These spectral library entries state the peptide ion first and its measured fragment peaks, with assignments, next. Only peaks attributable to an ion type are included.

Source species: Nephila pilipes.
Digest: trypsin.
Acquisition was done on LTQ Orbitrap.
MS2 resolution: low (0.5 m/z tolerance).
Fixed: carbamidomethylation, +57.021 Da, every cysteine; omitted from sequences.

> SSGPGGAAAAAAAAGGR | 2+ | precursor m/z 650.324
289.20 283 y3
360.27 299 y4
425.26 93 b6-H2O
431.28 412 y5
496.21 223 b7-H2O
502.39 408 y6
514.24 167 b7
535.02 686 y14^2
563.25 999 y15^2
567.30 247 b8-H2O
573.42 522 y7
585.30 147 b8
641.62 430 p-H2O^2
644.37 554 y8
715.32 658 y9
716.38 79 y9 iso1
727.30 171 b10
786.48 890 y10
787.61 107 y10 iso1
851.43 96 b12-H2O
857.50 307 y11
869.32 154 b12
914.61 163 y12
Assignment confidence: secure, 99%